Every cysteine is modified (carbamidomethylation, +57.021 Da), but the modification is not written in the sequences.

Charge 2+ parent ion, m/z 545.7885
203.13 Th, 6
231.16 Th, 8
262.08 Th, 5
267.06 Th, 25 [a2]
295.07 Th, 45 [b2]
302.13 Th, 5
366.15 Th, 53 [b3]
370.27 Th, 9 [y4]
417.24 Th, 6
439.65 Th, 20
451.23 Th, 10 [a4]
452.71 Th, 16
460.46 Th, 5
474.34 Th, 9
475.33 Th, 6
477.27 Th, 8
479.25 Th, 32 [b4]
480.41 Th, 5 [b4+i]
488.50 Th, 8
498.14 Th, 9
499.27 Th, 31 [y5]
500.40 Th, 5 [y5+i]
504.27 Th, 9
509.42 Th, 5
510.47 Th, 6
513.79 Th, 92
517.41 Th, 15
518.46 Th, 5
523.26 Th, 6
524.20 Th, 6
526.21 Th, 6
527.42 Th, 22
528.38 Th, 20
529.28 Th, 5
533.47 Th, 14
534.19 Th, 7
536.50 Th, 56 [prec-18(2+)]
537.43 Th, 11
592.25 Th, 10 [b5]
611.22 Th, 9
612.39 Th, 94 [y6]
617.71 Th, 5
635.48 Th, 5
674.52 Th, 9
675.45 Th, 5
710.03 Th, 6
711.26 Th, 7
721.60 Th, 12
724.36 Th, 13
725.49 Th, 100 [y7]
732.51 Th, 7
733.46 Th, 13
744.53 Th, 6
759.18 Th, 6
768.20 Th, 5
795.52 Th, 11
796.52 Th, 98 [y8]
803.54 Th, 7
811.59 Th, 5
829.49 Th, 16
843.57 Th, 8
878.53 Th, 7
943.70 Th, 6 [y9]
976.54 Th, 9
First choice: M[Oxidation]FAIIETGGK[Label:13C(6)15N(2)] 0.99
Theoretical neutral mass: 1089.5620 Da
Explained intensity: 53%
Backbone bonds with an ion: 6 of 9
Taxon: Staphylococcus aureus
Order not shown by the fragments: T7-K10

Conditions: The material is from Staphylococcus aureus subsp. aureus str. Newman. Cleavage enzyme: trypsin. How were the ions fragmented? By CID. Fragment masses are of low resolution, good to about 0.5 m/z.